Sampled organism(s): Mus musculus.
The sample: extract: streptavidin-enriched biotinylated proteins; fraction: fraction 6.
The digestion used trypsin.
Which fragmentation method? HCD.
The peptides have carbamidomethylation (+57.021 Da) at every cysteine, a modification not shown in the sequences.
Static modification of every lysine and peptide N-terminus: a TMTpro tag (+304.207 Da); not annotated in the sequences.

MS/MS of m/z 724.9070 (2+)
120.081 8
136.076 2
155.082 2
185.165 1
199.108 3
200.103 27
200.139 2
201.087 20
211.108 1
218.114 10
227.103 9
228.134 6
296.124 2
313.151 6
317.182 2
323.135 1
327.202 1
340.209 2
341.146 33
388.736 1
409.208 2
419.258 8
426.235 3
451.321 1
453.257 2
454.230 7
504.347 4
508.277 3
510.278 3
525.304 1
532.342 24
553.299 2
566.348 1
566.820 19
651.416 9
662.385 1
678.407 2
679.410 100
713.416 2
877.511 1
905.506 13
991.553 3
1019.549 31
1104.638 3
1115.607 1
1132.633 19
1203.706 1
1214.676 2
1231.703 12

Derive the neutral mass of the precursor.
Evaluating 2 × (m/z − 1.00728) gives 1447.799 Da.

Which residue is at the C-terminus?
It is alanine (A).

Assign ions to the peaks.
218.114: y2
317.182: y3
419.258: b1
532.342: b2
679.410: b3
905.506: b5
1019.549: b6
1132.633: b7
1231.703: b8
200.103: y2-H2O
201.087: y2-NH3
662.385: b3-NH3
1115.607: b7-NH3
1214.676: b8-NH3
504.347: a2
651.416: a3
877.511: a5
991.553: a6
1104.638: a7
1203.706: a8
199.108: internal PE-CO
200.139: internal NL-CO
227.103: internal PE
228.134: internal NL
323.135: internal PEN-H2O
327.202: internal NLV
341.146: internal PEN
454.230: internal PENL
553.299: internal PENLV
120.081: F immonium

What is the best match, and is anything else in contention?
NLFPENLVQA - 99%

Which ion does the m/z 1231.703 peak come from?
You are looking at b8 at m/z 1231.703, which corresponds to the first 8 residues (NLFPENLV), charge 1+.

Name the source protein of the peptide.
Excitatory amino acid transporter 2 (Slc1a2, P43006), residues 174 to 183.